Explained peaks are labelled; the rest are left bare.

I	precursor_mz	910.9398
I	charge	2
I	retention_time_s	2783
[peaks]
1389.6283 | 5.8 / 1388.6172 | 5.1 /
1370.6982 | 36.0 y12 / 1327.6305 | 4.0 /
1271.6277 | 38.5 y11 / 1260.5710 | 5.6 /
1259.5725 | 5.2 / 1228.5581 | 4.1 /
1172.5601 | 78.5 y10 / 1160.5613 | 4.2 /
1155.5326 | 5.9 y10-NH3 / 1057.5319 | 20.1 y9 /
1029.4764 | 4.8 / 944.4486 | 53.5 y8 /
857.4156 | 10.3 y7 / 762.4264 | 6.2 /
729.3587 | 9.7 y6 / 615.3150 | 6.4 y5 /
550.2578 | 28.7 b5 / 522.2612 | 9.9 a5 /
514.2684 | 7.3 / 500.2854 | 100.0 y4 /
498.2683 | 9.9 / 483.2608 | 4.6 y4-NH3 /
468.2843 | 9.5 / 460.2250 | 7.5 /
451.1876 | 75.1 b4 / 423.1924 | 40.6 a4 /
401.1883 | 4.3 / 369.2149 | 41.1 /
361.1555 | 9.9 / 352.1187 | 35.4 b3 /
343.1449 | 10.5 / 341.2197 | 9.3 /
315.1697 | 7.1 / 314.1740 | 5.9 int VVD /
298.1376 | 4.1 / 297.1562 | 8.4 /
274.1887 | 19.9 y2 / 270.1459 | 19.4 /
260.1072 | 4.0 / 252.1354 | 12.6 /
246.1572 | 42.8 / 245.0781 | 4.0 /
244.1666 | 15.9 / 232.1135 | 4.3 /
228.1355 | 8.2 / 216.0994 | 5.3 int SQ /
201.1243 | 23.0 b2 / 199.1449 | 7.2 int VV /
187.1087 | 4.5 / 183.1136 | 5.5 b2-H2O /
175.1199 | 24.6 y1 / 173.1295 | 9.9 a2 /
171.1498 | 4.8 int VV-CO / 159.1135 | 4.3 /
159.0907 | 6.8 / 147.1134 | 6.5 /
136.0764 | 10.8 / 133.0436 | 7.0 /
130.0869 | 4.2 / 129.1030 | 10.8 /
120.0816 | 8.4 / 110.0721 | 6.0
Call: VTC(+47.98)VVVDISQNDPEVR
Reliability: 0.90
Chemical formula: C74H125N21O30S
Calculated monoisotopic mass: 1819.8622 Da
Precursor error: +1.6 ppm
Precursor neutral mass: 1819.865 Da
Stretches of unproven order: V1-T2, P13-E14

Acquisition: Source species: Homo sapiens. The proteins were cleaved with trypsin. MS2 spectra: HCD, acquired on Q Exactive.